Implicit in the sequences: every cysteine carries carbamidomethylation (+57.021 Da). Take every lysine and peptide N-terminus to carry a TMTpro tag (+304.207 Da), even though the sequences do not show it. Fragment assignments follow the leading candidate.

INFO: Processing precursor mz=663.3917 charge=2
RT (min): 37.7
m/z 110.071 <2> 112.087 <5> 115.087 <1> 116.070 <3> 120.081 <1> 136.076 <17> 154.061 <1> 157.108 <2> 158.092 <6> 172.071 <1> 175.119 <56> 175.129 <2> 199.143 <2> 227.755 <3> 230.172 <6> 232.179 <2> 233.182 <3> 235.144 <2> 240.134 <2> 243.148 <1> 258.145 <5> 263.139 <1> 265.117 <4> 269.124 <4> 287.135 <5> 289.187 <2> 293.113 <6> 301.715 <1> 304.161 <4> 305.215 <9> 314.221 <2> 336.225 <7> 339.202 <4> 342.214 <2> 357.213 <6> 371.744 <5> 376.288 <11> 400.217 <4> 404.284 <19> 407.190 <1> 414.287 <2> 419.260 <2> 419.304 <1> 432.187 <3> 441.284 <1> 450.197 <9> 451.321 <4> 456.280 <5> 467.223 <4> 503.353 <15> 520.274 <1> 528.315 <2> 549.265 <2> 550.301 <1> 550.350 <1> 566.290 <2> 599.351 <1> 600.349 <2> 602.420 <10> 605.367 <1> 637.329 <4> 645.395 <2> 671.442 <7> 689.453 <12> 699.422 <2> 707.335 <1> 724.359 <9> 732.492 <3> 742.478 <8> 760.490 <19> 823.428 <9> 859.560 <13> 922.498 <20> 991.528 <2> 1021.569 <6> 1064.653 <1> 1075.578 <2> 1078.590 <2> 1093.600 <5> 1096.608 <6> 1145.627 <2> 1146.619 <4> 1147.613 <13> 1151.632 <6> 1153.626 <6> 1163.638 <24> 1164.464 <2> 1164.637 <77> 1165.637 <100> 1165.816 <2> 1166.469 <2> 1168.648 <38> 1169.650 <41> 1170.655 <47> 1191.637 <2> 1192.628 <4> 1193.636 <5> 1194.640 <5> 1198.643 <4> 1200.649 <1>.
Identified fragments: 112.09 [immonium R-NH3], 136.08 [immonium Y], 157.11 [y1-H2O], 158.09 [y1-NH3], 175.12 [y1], 240.13 [int. VSA-H2O], 258.15 [int. VSA], 287.14 [y2-NH3], 304.16 [y2], 305.22 [intact tag], 357.21 [int. VVSA], 376.29 [a1], 404.28 [b1], 450.20 [y3-NH3], 467.22 [y3], 503.35 [b2], 549.27 [y4-NH3], 566.29 [y4], 602.42 [b3], 637.33 [y5], 671.44 [b4-H2O], 689.45 [b4], 707.34 [y6-NH3], 724.36 [y6], 732.49 [a5], 742.48 [b5-H2O], 760.49 [b5], 823.43 [y7], 859.56 [b6], 922.50 [y8]
Leading candidate: VVVSAVYER, 0.99
Modified residues: only the fixed ones; Precursor mass error: +1.0 ppm; Explained intensity: 36%; Cleavages seen: 8 of 8; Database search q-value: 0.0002; Source protein: Harmonin (USH1C, Q9Y6N9); Organism: Homo sapiens; Residues the ladder does not order: none

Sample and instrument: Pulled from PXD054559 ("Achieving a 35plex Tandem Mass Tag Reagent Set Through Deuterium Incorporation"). Organism: Homo sapiens. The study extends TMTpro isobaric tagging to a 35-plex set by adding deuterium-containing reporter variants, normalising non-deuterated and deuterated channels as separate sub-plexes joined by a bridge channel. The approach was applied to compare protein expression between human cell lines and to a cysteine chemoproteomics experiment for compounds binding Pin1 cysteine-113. Conditions of this sample: material: cells. The proteins underwent trypsin digestion. Fragmentation mode: HCD.